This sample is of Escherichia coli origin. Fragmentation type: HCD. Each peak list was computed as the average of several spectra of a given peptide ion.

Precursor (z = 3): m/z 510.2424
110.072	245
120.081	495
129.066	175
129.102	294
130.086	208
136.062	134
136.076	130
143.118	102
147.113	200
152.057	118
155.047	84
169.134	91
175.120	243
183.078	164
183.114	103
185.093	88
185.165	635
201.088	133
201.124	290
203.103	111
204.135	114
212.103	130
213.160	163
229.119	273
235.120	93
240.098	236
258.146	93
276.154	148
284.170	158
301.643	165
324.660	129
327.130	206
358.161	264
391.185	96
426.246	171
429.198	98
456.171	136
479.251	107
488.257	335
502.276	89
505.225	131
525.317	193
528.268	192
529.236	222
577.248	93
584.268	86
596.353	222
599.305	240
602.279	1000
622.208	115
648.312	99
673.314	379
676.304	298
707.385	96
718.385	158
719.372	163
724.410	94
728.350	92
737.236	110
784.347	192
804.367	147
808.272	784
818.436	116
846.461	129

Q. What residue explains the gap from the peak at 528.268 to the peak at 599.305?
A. A gap of 71.037 fits alanine (A), residue mass 71.037.

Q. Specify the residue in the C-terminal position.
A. It is lysine (K).

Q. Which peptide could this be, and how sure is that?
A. VEEVAAEQAPNDEK, near certain, 99%

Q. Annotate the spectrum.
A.
- 147.113: y1 +K
- 276.154: y2 +E
- 391.185: y3 +D
- 505.225: y4 +N
- 602.279: y5 +P
- 301.643: y5^2
- 673.314: y6 +A
- 229.119: b2 +VE
- 358.161: b3 +E
- 528.268: b5 +VA
- 599.305: b6 +A
- 728.350: b7 +E
- 129.102: y1-H2O
- 130.086: y1-NH3
- 258.146: y2-H2O
- 584.268: y5-H2O
- 784.347: y7-NH3
- 201.124: a2
- 327.130: internal-PND
- 429.198: internal-EEVA
- 456.171: internal-PNDE

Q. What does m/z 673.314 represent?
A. The peak at m/z 673.314 belongs to y6, i.e. the last 6 residues (APNDEK), charge 1+.

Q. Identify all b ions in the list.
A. b2, b3, b5, b6 and b7.